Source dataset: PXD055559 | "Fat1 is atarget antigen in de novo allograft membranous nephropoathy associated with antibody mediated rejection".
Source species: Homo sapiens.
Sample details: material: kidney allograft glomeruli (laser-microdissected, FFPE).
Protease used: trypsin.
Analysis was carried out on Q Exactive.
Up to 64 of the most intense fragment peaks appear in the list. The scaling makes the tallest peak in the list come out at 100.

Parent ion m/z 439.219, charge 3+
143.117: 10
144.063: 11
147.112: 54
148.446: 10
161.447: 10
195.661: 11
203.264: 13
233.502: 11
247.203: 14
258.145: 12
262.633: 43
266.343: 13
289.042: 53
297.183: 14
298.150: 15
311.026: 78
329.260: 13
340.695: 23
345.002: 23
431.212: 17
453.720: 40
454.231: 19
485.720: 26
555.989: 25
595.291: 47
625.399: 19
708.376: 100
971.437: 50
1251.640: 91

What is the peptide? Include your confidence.
HRTEALM[Oxidation]DAQK
Match confidence: almost certain, 99%

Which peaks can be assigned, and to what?
ion	m/z
y1	147.112
y2-NH3	258.145
b4(2+)	262.633
b5(2+)	298.150
b8(2+)	485.720
b5	595.291
b6	708.376

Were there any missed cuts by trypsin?
Cleavage was missed after R2, for a total of 1.

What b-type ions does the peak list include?
b4, b5, b6 and b8.

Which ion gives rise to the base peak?
The ion b6 accounts for m/z 708.376: the first 6 residues (HRTEAL), charge 1+.